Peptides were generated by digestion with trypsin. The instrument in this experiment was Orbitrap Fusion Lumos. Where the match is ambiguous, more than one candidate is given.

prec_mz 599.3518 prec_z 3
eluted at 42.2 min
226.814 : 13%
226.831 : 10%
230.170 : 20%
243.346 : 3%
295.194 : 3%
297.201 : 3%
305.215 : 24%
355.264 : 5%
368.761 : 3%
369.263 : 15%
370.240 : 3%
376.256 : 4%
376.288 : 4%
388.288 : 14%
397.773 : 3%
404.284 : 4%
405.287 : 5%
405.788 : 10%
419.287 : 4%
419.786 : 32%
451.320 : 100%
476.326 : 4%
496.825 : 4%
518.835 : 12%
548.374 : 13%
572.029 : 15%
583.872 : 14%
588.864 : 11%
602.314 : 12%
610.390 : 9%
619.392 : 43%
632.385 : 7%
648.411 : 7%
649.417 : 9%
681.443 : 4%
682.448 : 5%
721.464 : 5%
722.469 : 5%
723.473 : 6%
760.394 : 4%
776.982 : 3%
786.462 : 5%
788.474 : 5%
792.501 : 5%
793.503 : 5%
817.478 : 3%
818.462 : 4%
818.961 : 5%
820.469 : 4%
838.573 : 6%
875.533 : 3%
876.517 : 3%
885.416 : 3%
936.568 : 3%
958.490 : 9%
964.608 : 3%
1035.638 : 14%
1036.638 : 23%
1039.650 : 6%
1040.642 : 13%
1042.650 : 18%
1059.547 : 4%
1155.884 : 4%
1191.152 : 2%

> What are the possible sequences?
- [TMTpro]-K[TMTpro]TPTGTC[Trioxidation]K[TMTpro], 0.90

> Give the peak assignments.
m/z 305.22: whole tag
m/z 369.26: b1++
m/z 419.79: b2++
m/z 451.32: y1
m/z 518.84: b4++
m/z 588.86: b6-H2O++
m/z 602.31: y2
m/z 760.39: y4
m/z 838.57: b2
m/z 958.49: y6
m/z 1059.55: y7

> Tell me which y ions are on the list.
y1, y2, y4, y6 and y7.

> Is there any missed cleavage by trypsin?
1; cleavage was missed after K1.